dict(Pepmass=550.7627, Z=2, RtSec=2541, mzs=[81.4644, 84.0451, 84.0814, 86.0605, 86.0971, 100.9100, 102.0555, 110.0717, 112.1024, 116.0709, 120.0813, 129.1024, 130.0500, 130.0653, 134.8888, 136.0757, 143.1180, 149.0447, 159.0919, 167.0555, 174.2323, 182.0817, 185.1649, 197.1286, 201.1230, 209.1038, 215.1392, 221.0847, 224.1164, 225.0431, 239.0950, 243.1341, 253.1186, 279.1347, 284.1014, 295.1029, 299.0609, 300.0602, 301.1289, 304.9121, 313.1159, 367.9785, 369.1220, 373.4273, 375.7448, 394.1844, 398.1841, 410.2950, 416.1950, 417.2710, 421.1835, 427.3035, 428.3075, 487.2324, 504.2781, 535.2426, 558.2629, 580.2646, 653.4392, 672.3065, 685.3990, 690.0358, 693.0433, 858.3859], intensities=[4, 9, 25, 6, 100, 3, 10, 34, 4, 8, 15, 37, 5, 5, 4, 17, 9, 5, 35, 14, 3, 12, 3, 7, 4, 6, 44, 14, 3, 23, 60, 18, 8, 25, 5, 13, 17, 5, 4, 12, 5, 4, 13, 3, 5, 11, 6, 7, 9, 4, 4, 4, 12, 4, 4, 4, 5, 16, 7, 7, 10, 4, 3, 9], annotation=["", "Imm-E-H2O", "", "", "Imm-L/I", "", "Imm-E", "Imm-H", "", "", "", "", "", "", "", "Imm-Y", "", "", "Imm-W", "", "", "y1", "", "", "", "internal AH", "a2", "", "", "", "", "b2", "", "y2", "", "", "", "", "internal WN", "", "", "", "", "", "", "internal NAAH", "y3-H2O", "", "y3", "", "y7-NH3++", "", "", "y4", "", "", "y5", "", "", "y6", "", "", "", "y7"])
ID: LEWNAAHPY
Confidence: 99%
Modified residues: none
Calculated mass: 1099.5087 Da
Error: +2.0 ppm
Share of listed intensity explained: 46%
Cleavages seen: 7 of 8
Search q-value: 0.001
Species: Hermetia illucens
Order not shown by the fragments: L1-E2

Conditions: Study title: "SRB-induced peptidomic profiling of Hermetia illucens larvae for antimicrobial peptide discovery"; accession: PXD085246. The sample material stems from Hermetia illucens. Recorded for this sample: material: whole larvae; time: fifth-instar larvae, 24 h after challenge; treatment: untreated control; extract: 8 M urea lysate, ultrafiltration filtrate (peptides). No digest: the peptides were measured without adding a protease. The mass spectrometer used was Q Exactive HF-X, with HCD as the fragmentation method.